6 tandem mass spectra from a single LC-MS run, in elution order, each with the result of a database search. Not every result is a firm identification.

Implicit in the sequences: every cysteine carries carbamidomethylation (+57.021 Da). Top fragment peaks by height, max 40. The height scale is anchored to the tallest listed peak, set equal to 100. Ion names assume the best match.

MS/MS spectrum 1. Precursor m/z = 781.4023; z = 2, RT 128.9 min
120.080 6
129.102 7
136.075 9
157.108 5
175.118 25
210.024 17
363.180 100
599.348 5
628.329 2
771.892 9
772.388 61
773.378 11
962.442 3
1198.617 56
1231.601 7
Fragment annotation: 175.118 -> y1 +R | 363.180 -> y3 +GM | 962.442 -> y8 | 599.348 -> b5 | 1198.617 -> b10 | 628.329 -> b11++ +G | 157.108 -> y1-H2O | 771.892 -> prec-H2O++ | 772.388 -> prec-NH3++ | 120.080 -> Imm-F
ID: RLSIESHFIDGMR via the M+1 peak (85%); else another sequence or form (15%)
PTMs: none | Monoisotopic mass: 1559.7878 Da | Explained intensity: 84% | Bond coverage: 4 of 12 | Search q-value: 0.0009

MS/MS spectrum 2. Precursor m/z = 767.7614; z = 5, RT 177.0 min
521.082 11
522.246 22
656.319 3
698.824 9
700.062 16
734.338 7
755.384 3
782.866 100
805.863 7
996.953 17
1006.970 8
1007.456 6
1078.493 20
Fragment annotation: 1007.456 -> y16++ | 656.319 -> b6 | 755.384 -> b7 +V | 805.863 -> b15++ | 996.953 -> b19++ | 1078.493 -> b20++ +Y
ID: GVRPDMVTDQTSAHDPLN(deam)GYLPAGWTWEEYRDR via the M+1 peak (45%); else GVRPDMVTDQTSAHDPLNGYLPAGWTWEEYRDR via the M+2 peak (15%); else another sequence or form (40%)
Deamidation and a 13C precursor both add about 1 Da.

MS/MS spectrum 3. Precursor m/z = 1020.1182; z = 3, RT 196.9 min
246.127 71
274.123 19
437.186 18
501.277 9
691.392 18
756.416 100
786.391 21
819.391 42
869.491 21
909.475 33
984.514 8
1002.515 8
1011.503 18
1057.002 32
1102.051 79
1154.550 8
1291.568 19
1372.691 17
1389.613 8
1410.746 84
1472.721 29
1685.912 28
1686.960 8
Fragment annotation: 756.416 -> y6 | 869.491 -> y7 +I | 984.514 -> y8 +D | 1410.746 -> y12 | 274.123 -> b2 +CL | 437.186 -> b3 +Y | 246.127 -> a2
ID: CLYCYDAPCVNACPSEIDIPSFIHR via the M+1 peak (70%); else CLYCYDAPCVN(deam)ACPSEIDIPSFIHR (20%)
Deamidation and a 13C precursor both add about 1 Da.

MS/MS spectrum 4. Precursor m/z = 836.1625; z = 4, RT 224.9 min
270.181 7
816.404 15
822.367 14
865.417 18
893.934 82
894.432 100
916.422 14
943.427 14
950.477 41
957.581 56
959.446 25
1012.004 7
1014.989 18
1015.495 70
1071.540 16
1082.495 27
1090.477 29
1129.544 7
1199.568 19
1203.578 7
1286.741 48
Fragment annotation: 822.367 -> y7 | 959.446 -> y8 +H | 1090.477 -> y9 +M | 1203.578 -> y10 +L | 865.417 -> y15++ | 893.934 -> y16++ +G | 950.477 -> y17++ +L | 1014.989 -> y18++ +E | 1071.540 -> y19++ +I | 916.422 -> b9 | 1199.568 -> b12 +PSV | 1082.495 -> b11-H2O | 894.432 -> y16++ isotope | 1015.495 -> y18++ isotope
ID: AAGCTLLNDPSVIELGGEQVLLMHGDTLCTR via the M+1 peak (90%)
PTMs: only the fixed ones | Monoisotopic mass: 3339.6261 Da | Explained intensity: 76% | Bond coverage: 10 of 30 | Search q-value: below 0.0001

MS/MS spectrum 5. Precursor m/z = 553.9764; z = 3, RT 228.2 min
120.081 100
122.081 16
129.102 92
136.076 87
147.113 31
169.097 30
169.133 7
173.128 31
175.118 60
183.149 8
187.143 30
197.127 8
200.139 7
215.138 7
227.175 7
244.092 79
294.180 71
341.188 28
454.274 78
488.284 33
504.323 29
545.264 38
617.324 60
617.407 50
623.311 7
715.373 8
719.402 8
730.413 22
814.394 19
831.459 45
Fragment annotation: 175.118 -> y1 +R | 488.284 -> y4 +ELA | 617.324 -> y5 +E | 730.413 -> y6 +I | 831.459 -> y7 +T | 715.373 -> b6 | 136.076 -> Imm-Y
ID: QYNLPVLTIEELAR via the M+1 peak (90%)
PTMs: none | Monoisotopic mass: 1657.9039 Da | Explained intensity: 29% | Bond coverage: 6 of 13 | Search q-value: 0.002

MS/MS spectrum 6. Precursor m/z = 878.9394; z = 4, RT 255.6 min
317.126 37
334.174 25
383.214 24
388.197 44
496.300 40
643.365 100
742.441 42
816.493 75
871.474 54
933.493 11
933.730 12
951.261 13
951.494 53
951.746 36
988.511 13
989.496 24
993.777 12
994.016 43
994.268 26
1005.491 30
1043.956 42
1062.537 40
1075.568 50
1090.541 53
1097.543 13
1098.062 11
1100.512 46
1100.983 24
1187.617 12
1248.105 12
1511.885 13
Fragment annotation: 383.214 -> y3 +HAR | 496.300 -> y4 +L | 643.365 -> y5 +F | 742.441 -> y6 +V | 871.474 -> y7 +E | 1075.568 -> y9 +GF | 1100.512 -> y29+++ | 1005.491 -> b18++ | 1097.543 -> b20++ +LA
ID: VLFHALEEVGYSEQHAQALANEGFEVFLHAR via the M+1 peak (85%); else another sequence or form (15%)
PTMs: none | Monoisotopic mass: 3510.7321 Da | Explained intensity: 39% | Bond coverage: 9 of 30 | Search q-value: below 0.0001

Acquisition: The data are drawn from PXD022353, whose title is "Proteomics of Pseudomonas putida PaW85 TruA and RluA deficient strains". The sample was taken from Pseudomonas putida KT2440. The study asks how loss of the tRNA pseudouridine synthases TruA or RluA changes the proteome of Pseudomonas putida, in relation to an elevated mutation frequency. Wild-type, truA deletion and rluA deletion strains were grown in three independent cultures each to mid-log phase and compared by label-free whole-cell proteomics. The sample: strain: PaW85 (KT2440 isogenic); material: whole cells; genotype: wild type; medium: M9 glucose + casamino acids; time: mid-log phase. Protease for the digest: trypsin. The instrument was LTQ Orbitrap XL.